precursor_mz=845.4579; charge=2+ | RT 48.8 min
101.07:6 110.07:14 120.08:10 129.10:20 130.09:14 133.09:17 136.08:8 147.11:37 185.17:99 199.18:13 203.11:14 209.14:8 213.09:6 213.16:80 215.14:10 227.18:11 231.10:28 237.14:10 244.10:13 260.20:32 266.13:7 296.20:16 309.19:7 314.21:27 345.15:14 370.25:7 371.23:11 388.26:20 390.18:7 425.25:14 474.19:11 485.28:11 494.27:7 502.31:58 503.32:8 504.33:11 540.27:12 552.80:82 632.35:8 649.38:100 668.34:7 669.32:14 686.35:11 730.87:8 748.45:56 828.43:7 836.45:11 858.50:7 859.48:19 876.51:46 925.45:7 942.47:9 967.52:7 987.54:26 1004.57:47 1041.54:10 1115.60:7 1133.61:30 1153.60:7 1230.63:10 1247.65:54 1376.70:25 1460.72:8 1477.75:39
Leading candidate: VLTENEQQVFNQLK (99%)
Share of listed intensity explained: 83% | From protein: Holo-[acyl-carrier-protein] synthase (acpS, A0A2R7ZVL4)
Labelled peaks:
101.07 6 Q immonium
110.07 14 ?
120.08 10 F immonium
129.10 20 y1-H2O
130.09 14 y1-NH3
133.09 17 ?
136.08 8 ?
147.11 37 y1
185.17 99 a2
199.18 13 ?
203.11 14 TE-CO internal
209.14 8 ?
213.09 6 TE-H2O internal
213.16 80 b2
215.14 10 LT internal
227.18 11 ?
231.10 28 TE internal
237.14 10 ?
244.10 13 EN internal
260.20 32 y2
266.13 7 ?
296.20 16 b3-H2O
309.19 7 ?
314.21 27 b3
345.15 14 TEN internal
370.25 7 y3-H2O
371.23 11 y3-NH3
388.26 20 y3
390.18 7 FNQ internal
425.25 14 b4-H2O
474.19 11 TENE internal
485.28 11 y4-NH3
494.27 7 y8-NH3 2+
502.31 58 y4
503.32 8 ?
504.33 11 ?
540.27 12 b5-NH3
552.80 82 ?
632.35 8 y5-NH3
649.38 100 y5
668.34 7 ?
669.32 14 b6-NH3
686.35 11 b6
730.87 8 y12-NH3 2+
748.45 56 y6
828.43 7 ?
836.45 11 parent-H2O 2+
858.50 7 ?
859.48 19 y7-NH3
876.51 46 y7
925.45 7 b8-NH3
942.47 9 b8
967.52 7 ?
987.54 26 y8-NH3
1004.57 47 y8
1041.54 10 b9
1115.60 7 y9-H2O
1133.61 30 y9
1153.60 7 ?
1230.63 10 y10-NH3
1247.65 54 y10
1376.70 25 y11
1460.72 8 y12-NH3
1477.75 39 y12

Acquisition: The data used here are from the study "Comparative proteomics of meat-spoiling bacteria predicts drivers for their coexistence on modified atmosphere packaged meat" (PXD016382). The proteins underwent trypsin digestion. Precursors were fragmented using HCD; instrument: Q Exactive HF-X.